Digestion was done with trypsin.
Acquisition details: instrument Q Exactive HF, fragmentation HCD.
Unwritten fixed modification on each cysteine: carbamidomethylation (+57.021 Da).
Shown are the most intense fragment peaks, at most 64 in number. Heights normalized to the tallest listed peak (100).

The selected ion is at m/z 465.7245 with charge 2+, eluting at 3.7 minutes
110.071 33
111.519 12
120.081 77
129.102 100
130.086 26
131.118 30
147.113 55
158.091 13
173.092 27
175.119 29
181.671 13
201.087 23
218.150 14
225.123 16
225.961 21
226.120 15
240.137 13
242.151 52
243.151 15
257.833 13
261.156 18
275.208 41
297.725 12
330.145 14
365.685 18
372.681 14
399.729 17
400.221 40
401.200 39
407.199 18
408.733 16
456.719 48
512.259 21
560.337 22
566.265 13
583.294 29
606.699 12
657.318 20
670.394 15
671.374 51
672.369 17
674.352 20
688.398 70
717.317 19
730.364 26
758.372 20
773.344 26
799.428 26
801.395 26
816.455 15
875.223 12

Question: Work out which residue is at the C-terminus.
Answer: Lysine [K].

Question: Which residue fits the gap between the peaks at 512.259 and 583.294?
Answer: The two peaks differ by 71.035; this matches alanine (A), residue mass 71.037.

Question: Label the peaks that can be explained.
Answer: 110.071: immonium H, 120.081: immonium F, 129.102: y1-H2O, 130.086: y1-NH3, 147.113: y1, 173.092: a2, 201.087: b2, 261.156: y2, 330.145: b3-H2O, 365.685: y6^2, 401.200: y7^2, 456.719: prec-H2O^2, 512.259: y4, 566.265: y5-NH3, 583.294: y5, 730.364: y6, 801.395: y7

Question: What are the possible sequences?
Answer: EAFANHNK
Est. probability: 0.99

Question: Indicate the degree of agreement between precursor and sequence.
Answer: -1.2 ppm, based on a calculated m/z of 465.7250.

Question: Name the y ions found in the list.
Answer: y1, y2, y4, y5, y6 and y7.